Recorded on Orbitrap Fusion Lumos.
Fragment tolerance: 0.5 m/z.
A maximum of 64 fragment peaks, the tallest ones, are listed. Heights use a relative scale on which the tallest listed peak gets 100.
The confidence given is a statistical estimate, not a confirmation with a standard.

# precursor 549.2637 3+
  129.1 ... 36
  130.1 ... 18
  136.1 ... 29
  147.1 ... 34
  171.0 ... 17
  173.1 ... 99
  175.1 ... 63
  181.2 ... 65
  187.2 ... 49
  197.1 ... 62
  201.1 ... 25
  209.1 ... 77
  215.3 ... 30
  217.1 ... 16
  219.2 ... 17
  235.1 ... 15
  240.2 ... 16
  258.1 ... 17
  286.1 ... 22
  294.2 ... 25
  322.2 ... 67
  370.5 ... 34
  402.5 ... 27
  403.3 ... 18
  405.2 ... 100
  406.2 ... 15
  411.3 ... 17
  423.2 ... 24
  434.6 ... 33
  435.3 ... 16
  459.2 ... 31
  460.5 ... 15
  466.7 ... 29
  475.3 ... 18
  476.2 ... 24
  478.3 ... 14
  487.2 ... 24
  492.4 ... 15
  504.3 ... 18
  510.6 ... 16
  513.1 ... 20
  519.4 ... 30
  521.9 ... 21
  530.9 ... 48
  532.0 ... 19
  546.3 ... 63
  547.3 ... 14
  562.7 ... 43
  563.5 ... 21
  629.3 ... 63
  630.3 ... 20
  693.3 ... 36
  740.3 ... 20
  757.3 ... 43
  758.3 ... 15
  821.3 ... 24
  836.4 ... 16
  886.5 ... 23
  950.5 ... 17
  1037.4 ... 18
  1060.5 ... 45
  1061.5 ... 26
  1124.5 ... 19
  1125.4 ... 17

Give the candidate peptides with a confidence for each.
[-18.0106]-EPITVSSEQM[+15.9949]SHFR - firm

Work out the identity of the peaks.
175.1 = y1, 181.2 = a2, 209.1 = b2, 294.2 = a3, 322.2 = y2 or b3, 405.2 = b4-H2O, 406.2 = b4-H2O iso1, 411.3 = y6(2+), 423.2 = b4, 459.2 = y3, 466.7 = y7-H2O(2+), 504.3 = b5-H2O, 519.4 = y8(2+), 546.3 = y4, 547.3 = y4 iso1, 562.7 = y9(2+), 693.3 = y5, 821.3 = y6, 950.5 = y7, 1037.4 = y8, 1124.5 = y9

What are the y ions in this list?
y1, y3, y4, y5, y6, y7, y8 and y9.

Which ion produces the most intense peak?
m/z 405.2 = b4-H2O; the first 4 residues (EPIT), charge 1+ after loss of water.

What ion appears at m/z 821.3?
The signal at m/z 821.3 corresponds to y6, namely the last 6 residues (QMSHFR), charge 1+.

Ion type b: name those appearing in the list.
b2 and b4.